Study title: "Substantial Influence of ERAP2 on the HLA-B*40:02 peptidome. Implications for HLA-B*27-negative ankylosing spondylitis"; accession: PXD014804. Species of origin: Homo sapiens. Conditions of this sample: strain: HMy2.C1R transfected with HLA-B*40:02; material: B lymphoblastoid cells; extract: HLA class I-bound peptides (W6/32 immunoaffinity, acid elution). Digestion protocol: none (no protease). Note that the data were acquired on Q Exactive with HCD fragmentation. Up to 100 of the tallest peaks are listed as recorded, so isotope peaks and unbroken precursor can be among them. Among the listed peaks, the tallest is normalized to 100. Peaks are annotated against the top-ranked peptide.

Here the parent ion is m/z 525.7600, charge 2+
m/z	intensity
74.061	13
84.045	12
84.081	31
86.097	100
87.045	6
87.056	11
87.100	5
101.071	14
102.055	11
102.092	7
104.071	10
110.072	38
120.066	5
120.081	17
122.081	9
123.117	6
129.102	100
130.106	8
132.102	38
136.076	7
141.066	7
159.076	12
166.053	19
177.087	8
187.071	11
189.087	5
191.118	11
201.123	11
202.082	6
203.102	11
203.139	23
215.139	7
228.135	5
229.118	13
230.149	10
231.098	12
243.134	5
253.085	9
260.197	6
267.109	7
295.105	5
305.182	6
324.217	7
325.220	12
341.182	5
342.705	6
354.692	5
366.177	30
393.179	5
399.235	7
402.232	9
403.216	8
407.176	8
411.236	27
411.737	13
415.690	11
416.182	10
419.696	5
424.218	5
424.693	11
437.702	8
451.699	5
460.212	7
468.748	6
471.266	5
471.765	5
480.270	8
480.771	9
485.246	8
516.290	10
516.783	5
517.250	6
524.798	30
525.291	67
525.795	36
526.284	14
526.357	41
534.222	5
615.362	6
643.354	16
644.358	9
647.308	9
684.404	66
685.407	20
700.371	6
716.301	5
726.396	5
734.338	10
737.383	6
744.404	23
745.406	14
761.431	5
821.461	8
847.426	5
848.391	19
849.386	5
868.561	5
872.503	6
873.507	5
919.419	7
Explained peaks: 84.045 (immonium E-H2O); 84.081 (immonium K-NH3); 86.097 (immonium L/I); 87.056 (immonium N); 87.100 (immonium L/I 13C); 102.055 (immonium E); 132.102 (y1); 203.139 (y2); 341.182 (b3-CH4SO); 415.690 (b7-H2O^2+); 416.182 (b7-NH3^2+); 424.693 (b7^2+); 451.699 (b8-NH3^2+); 460.212 (b8^2+); 517.250 (parent-NH3^2+); 534.222 (b4); 647.308 (b5); 734.338 (b6); 919.419 (b8)
Possible peptides:
  M(ox)EKEISNAL, probability 99%
Modified residues: oxidation on M1
Formula: C43H75N11O17S
Monoisotopic mass: 1049.5063 Da
Precursor error: -0.8 ppm
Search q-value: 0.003
Protein: Sentrin-specific protease 2 (SENP2, Q9HC62)
Residues: 372-380
Order not fixed by the main ion series: M1-E4